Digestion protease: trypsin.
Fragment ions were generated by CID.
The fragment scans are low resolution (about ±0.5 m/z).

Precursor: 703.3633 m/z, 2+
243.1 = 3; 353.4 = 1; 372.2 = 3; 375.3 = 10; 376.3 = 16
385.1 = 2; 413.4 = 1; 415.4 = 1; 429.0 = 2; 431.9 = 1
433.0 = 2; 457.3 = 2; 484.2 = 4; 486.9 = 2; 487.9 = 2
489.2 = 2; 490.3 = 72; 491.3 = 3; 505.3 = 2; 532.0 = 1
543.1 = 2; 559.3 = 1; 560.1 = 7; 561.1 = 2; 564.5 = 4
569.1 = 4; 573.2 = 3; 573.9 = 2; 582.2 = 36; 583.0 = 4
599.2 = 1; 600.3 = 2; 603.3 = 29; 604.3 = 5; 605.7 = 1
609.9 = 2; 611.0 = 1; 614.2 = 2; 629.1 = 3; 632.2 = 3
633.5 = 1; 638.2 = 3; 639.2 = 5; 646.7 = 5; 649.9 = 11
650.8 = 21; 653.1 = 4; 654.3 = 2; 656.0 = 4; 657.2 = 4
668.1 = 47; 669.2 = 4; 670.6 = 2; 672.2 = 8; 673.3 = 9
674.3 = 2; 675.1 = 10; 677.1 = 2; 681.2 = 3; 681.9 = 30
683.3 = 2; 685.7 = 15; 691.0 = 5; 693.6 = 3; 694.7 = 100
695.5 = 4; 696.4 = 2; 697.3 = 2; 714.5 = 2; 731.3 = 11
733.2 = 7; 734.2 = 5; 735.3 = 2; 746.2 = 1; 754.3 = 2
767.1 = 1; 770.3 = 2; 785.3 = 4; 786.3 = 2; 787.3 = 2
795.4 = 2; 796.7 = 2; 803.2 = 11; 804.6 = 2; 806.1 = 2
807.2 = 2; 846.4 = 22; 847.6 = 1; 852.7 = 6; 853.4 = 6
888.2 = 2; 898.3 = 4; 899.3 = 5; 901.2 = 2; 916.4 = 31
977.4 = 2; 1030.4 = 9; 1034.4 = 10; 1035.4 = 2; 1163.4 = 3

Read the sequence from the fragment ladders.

Precursor m/z = 703.3633, charge = 2+, neutral mass = 1404.712 Da.

Reading the y ions from the C-terminus, with water plus a proton (19.018) as the start:
y1 376.3: +357.3 = K(+229.16)
y2 490.3: +114.0 = N
y3 603.3: +113.0 = L/I
y4 731.3: +128.0 = Q
y5 846.4: +115.1 = D
y6 977.4: +131.0 = M
y7 1034.4: +57.0 = G
y8 1163.4: +129.0 = E
Subtracting the last y ion from MH+: 242.3 = a gap, perhaps E + L/I, or N + Q

b ions read from the N-terminal end; the starting point is a proton (1.007):
b2 243.1: +242.1 = a gap, perhaps E + L/I, or N + Q
b3 372.2: +129.1 = E
b5 560.1: +187.9 = a gap, perhaps G + M, or S + T
b6 675.1: +115.0 = D
b7 803.2: +128.1 = Q
b8 916.4: +113.2 = L/I
b9 1030.4: +114.0 = N
Between the last b ion and the whole peptide (MH+ - H2O): 357.3 = K(+229.16)

Reading, N- to C-terminus: <242.1>EGMDQLNK[TMT6plex] (unresolved stretches are given as masses). Mass does not tell L from I, so L stands for either.

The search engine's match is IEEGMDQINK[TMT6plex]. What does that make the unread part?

IE accounts for the 242.1 gap (calc. 242.127).
Whole peptide: calculated 1404.712 Da, measured 1404.712.

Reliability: 99%
Interpreted peaks: 376.3 (y1), 490.3 (y2), 603.3 (y3), 731.3 (y4), 846.4 (y5), 977.4 (y6), 489.2 (y6(2+)), 1034.4 (y7), 1163.4 (y8), 582.2 (y8(2+)), 646.7 (y9(2+)), 243.1 (b2), 372.2 (b3), 560.1 (b5), 675.1 (b6), 803.2 (b7), 916.4 (b8), 1030.4 (b9), 785.3 (b7-18), 898.3 (b8-18), 899.3 (b8-17), 694.7 (precursor-18(2+)), 491.3 (y2 isotope), 561.1 (b5 isotope), 604.3 (y3 isotope), 1035.4 (y7 isotope)